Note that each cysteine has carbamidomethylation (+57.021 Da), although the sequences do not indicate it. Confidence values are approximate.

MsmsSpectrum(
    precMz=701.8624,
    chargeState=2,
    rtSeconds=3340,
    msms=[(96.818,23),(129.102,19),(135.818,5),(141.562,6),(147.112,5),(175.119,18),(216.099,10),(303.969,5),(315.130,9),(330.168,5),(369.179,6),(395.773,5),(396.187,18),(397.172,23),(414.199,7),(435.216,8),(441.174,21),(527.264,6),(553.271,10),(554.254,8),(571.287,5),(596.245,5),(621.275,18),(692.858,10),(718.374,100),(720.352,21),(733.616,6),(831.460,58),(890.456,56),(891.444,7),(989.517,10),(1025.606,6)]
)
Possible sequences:
#1 QGEVVGIVGESGSGK (firm, 99%)
PTMs: none
Elemental formula: C58H99N17O23
Monoisotopic mass: 1401.7100 Da
Mass error: +0.2 ppm
Source protein: Dipeptide transport ATP-binding protein DppD (dppD, P0AAG1)
Residues: 32-46
Residues the ladder does not order: Q1-E3, G6-I7, G9-E10, S11-G14
Explained peaks:
129.102,y1-18
147.112,y1
315.130,b3
396.187,b4-18
397.172,b4-17
414.199,b4
435.216,y5
553.271,b6-17
621.275,y7
692.858,precursor-18^2
720.352,y8
890.456,y10
989.517,y11

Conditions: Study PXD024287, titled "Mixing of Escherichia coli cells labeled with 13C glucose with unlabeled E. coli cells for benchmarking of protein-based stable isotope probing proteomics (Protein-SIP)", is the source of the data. Source species: Escherichia coli. Benchmark for protein-based stable isotope probing (Protein-SIP) algorithms. Escherichia coli was grown to near-complete labeling on M9 glucose in which 1% or 10% of the glucose was single-carbon (13C2) or fully labeled (13C1-6) 13C glucose, in triplicate cultures. Labeled cells were then mixed with unlabeled cells at fixed ratios (50% to 99% unlabeled) to test quantification of partial labeling. Recorded for this sample: strain: K-12; material: cell pellet; medium: M9 minimal medium with glucose. The protease used was trypsin. Instrument: Q Exactive Plus, HCD.